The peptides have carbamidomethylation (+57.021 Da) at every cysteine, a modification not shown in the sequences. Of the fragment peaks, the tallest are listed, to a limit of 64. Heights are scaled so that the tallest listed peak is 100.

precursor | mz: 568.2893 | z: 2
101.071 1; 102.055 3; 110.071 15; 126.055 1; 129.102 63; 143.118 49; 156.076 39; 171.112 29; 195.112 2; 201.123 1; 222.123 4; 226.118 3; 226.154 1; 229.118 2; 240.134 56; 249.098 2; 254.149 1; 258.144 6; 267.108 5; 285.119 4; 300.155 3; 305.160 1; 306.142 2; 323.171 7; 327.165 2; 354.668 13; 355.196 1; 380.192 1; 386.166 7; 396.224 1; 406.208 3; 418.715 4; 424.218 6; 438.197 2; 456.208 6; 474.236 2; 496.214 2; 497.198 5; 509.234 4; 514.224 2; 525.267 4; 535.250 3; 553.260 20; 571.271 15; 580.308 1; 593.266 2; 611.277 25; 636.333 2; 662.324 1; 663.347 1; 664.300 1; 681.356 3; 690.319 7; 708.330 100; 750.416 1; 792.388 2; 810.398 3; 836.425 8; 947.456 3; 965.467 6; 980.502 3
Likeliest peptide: AVEKPPQTEH, near certain
Modifications: none
Elemental formula: C49H78N14O17
Precursor error: -2.5 ppm
Cleavages seen: 8 of 9
Residues the ladder does not order: A1-V2
Matched peaks: y1 (156.076); y2 (285.119); y3 (386.166); y4 (514.224); y5 (611.277); y5 2+ (306.142); y6 (708.330); y6 2+ (354.668); y7 (836.425); y7 2+ (418.715); y8 (965.467); b2 (171.112); b3 (300.155); b7 (750.416); b9 (980.502); y2-H2O (267.108); y4-H2O (496.214); y4-NH3 (497.198); y5-H2O (593.266); y6-H2O (690.319); y8-H2O (947.456); y8-H2O 2+ (474.236); b5-H2O 2+ (254.149); a2 (143.118); internal PP (195.112); internal VE-CO (201.123); internal PQ (226.118); internal KP (226.154); internal VE (229.118); internal EK-H2O (240.134); internal EK (258.144); internal PPQ (323.171); internal PQT (327.165); internal EKP (355.196); internal PPQT (424.218); internal PQTE (456.208); internal PPQTE (553.260); immonium Q (101.071); immonium E (102.055); immonium H (110.071)

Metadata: The sample under study is from Homo sapiens. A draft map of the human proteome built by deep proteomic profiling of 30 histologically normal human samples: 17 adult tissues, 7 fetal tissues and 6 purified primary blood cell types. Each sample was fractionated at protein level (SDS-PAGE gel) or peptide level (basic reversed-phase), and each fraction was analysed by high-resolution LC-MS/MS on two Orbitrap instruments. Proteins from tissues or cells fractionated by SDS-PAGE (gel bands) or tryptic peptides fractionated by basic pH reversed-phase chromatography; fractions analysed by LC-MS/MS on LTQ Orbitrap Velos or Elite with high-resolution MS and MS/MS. Experimental condition: clinical group: histologically normal; time: adult; material: liver; extract: basic reversed-phase peptide fractionation; method: basic reversed-phase fractionation, LTQ Orbitrap Velos; fraction: 14. MS/MS fragmentation: HCD.